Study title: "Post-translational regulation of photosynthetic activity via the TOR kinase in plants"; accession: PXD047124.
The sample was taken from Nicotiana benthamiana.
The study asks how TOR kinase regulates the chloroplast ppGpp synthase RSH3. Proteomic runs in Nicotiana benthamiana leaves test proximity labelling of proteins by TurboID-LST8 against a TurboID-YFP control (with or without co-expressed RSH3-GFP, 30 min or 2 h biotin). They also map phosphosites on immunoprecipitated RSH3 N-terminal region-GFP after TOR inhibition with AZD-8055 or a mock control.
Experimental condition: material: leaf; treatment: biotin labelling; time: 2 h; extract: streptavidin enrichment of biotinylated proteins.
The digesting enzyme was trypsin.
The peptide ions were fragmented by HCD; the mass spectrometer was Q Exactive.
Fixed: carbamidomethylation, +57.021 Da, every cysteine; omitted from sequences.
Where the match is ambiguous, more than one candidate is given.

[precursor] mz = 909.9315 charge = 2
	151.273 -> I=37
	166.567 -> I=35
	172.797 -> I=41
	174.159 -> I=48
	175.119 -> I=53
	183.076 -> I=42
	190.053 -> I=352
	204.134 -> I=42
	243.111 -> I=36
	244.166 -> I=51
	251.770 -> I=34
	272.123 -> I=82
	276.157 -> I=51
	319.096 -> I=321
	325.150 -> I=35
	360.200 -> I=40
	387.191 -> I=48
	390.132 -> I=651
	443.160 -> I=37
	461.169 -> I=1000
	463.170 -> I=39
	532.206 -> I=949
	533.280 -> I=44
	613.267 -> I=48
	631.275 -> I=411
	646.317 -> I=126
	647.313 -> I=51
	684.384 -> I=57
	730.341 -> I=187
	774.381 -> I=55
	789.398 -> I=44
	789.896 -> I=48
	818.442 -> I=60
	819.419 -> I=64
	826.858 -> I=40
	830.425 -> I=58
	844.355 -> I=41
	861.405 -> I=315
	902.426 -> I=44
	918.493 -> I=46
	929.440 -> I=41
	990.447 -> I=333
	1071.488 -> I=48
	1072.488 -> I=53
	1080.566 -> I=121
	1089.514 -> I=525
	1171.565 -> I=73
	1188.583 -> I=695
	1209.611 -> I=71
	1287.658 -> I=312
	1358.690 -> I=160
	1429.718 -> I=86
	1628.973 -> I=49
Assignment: (+42.01)-M(+15.99)EAAAVVVESQNQQEK
Conf.: 0.99
Alternatives: n/a
Modified residues: acetylation on the N-terminus and oxidation on M1
Elemental formula: C74H123N21O30S
Monoisotopic mass: 1817.8465 Da
Mass error: +1.0 ppm
Protein match: 40S ribosomal protein S5 (LOC104231321, A0A1U7WZ44)
Location: 1-16
Measured neutral mass: 1817.848 Da
Order taken from the database: S10-Q11, N12-Q14, E15-K16
Peaks accounted for: b1 at 190.053 | internal EAA at 272.123 | y2 at 276.157 | b2 at 319.096 | y3-NH3 at 387.191 | b3 at 390.132 | b4-H2O at 443.160 | b4 at 461.169 | b5 at 532.206 | b6-H2O at 613.267 | b6 at 631.275 | y5 at 646.317 | b7 at 730.341 | y7 at 861.405 | y8 at 990.447 | y9-NH3 at 1072.488 | y9 at 1089.514 | y10-NH3 at 1171.565 | y10 at 1188.583 | y11 at 1287.658 | y12 at 1358.690 | y13 at 1429.718